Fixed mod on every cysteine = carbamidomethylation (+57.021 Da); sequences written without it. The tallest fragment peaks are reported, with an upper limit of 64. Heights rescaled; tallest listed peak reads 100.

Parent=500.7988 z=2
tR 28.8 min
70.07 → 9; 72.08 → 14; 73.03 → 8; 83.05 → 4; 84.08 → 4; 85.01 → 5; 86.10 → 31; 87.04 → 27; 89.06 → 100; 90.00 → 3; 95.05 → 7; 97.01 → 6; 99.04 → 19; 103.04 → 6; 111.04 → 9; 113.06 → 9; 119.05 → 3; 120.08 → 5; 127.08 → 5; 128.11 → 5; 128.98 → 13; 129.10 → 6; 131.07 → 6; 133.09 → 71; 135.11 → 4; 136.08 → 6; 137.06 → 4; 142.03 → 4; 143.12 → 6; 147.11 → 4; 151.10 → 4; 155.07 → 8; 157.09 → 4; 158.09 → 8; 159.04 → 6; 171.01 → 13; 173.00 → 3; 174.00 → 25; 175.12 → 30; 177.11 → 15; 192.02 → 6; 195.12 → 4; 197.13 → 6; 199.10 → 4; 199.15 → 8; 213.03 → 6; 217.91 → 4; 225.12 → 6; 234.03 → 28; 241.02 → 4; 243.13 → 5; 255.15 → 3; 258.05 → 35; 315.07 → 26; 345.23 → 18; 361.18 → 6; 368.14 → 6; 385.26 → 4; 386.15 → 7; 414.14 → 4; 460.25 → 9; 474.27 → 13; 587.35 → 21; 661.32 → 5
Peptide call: KERIEGLR (confidence 98%)
PTMs: none
Molecular formula: C42H77N15O13
Calculated monoisotopic mass: 999.5825 Da
Error: +0.5 ppm
Intensity explained: 16%
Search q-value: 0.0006
Measured neutral mass: 999.583 Da
Residues whose order the peaks leave open: K1-R3, G6-L7
Peak identities:
ion	m/z
y1+	175.12
y3+	345.23
y4+	474.27
y5+	587.35
y1-NH3+	158.09
K-NH3 immonium	84.08
L/I immonium	86.10

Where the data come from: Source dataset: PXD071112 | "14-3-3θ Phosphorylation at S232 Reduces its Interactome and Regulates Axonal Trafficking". The sample under study is from Mus musculus. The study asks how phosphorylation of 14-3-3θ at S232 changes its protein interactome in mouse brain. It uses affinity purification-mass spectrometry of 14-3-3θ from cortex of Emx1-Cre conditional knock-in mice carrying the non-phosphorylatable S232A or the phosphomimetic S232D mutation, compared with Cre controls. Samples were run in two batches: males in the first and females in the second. The sample: material: cerebral cortex; genotype: Cre control; sex: female; time: 3 months of age; extract: anti-14-3-3θ immunoprecipitation. Protein cleavage by trypsin. Peptides were fragmented with HCD and the spectra were recorded on LTQ Orbitrap Velos.